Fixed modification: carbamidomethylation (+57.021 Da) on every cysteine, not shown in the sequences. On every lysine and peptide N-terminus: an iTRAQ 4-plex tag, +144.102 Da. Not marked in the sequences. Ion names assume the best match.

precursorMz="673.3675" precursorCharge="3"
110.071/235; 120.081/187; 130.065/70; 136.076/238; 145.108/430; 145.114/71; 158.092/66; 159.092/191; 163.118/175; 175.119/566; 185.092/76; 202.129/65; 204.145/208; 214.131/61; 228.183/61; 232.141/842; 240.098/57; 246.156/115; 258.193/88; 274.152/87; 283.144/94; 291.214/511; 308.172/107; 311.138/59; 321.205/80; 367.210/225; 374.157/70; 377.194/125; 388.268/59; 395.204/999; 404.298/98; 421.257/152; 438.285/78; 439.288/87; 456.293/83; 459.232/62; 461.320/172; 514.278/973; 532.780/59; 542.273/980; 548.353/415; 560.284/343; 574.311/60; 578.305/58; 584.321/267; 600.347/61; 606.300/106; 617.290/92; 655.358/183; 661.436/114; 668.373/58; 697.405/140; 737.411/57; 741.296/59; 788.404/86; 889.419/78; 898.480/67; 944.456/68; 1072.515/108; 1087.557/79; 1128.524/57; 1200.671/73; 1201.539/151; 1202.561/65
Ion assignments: y(1) +K at 291.21 | y(2) +L at 404.30 | y(3) +G at 461.32 | y(4) +S at 548.35 | y(5) +I at 661.44 | b(1) +Y at 308.17 | b(2) +I at 421.26 | b(3) +Y at 584.32 | b(4) +I at 697.41 | b(7) +SGG at 898.48 | Y immonium at 136.08 | tag ion at 145.11
Likeliest peptide: YIYISGGTTEQISGLK, 90%
Modified residues: only the fixed ones
Elemental formula: C86[13C]6H148N20[15N]2O28
Monoisotopic mass: 2017.0975 Da
Precursor mass error: -8.4 ppm
Protein match: Calicin (Ccin, Q8CDE2)
Position in protein: 328-343
Organism: Mus musculus

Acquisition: The origin of the sample is Mus musculus. Recorded for this sample: material: sperm; itraq mix: Cmtm4 knockout and wild type. Protease: trypsin. Analysis was carried out on Q Exactive.